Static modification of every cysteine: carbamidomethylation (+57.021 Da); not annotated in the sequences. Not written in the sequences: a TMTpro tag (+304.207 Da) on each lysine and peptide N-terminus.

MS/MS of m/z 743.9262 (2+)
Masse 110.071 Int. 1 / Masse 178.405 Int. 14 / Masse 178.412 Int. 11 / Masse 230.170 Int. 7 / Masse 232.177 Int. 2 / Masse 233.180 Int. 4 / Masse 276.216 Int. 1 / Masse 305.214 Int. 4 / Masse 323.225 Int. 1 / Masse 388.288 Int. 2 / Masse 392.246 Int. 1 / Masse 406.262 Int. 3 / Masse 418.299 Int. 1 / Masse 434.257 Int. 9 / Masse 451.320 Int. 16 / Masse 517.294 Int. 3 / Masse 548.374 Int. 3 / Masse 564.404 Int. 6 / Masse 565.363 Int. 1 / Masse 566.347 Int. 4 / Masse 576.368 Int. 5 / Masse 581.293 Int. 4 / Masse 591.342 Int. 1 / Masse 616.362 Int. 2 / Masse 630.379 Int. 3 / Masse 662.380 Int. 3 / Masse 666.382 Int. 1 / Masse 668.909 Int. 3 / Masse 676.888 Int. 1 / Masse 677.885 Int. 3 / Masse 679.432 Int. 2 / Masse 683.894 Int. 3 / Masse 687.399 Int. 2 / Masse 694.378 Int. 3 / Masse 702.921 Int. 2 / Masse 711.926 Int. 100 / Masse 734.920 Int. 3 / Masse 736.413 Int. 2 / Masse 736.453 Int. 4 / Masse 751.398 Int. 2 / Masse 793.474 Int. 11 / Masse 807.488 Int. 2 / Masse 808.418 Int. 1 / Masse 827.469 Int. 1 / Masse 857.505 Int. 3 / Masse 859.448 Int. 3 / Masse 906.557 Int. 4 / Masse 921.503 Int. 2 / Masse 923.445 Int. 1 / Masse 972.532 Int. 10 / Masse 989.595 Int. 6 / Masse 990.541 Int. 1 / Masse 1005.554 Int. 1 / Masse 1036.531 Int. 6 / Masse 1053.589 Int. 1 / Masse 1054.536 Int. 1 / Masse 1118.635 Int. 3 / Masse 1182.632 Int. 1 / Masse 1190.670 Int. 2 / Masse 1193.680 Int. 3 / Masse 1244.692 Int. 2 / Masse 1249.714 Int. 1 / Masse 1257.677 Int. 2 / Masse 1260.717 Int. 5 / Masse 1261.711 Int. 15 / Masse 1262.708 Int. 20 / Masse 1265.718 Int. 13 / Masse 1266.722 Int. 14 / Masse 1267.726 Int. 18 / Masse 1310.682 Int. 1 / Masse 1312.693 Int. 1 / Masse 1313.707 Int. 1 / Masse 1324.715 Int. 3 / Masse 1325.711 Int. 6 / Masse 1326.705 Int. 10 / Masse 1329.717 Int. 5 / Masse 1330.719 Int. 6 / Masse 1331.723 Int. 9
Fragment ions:
- 305.214: intact tag
- 406.262: a1
- 434.257: b1
- 451.320: y1
- 517.294: b2-64
- 566.347: y2
- 581.293: b2
- 630.379: b3-64
- 666.382: a3
- 679.432: y3
- 687.399: b4-64
- 694.378: b3
- 711.926: precursor-64^2
- 734.920: precursor-18^2
- 736.453: y4
- 751.398: b4
- 793.474: y5
- 808.418: b5
- 857.505: b6-64
- 906.557: y6
- 921.503: b6
- 972.532: b7-64
- 989.595: y7-64
- 1036.531: b7
- 1053.589: y7
Shortlist:
1. EM(+15.99)IGGLDK 0.99
Calculated monoisotopic mass: 1485.8358 Da | Organism: Homo sapiens | Neutral mass: 1485.838 Da | Order not fixed by the main ion series: none

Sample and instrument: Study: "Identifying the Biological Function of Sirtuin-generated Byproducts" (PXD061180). Derived from Homo sapiens. The sample: strain: HCT116; material: cell lysate; extract: soluble fraction after 48-58 °C heat gradient; multiplexed treatments: water control, O-acetyl-ADP-ribose, ADP-ribose, nicotinamide, NAD, AMP (1 mM each). Digestion protease: trypsin. Tandem mass spectra were obtained on Orbitrap Fusion Lumos by means of HCD fragmentation.